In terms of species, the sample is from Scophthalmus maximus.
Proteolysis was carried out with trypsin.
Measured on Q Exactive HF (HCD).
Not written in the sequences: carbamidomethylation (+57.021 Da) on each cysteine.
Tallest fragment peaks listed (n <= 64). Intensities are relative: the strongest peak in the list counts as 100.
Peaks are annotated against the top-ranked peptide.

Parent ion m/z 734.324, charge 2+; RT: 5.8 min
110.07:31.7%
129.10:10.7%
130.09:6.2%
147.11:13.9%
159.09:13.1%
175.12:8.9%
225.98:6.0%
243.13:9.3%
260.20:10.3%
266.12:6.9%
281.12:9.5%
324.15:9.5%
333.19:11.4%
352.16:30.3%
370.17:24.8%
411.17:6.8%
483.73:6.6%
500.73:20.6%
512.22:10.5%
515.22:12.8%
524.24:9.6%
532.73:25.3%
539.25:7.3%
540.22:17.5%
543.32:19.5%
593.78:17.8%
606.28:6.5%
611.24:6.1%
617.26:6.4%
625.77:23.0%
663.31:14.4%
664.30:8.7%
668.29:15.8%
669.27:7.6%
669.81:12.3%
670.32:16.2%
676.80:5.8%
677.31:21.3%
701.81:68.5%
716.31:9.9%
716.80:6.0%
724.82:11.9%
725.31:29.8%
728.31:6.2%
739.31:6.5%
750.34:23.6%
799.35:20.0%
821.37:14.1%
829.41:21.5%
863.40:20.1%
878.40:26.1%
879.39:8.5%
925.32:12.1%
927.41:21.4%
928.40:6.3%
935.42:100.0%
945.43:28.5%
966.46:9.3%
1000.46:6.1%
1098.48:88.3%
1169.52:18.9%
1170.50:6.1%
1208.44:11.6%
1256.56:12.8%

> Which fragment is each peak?
y1 +R (175.12), y3 +TG (333.19), y6 +GTD (606.28), y7 +G (663.31), y8 +S (750.34), y9 +A (821.37), y10 +G (878.40), y11 +G (935.42), y12 +Y (1098.48), y13 +A (1169.52), y14 +S (1256.56), y15++ +P (677.31), b5 (370.17), b4-H2O (281.12), b5-H2O (352.16), b6-H2O (515.22), parent-H2O++ (725.31)

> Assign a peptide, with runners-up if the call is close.
GGPSAYGGASGGTDTGR (99%)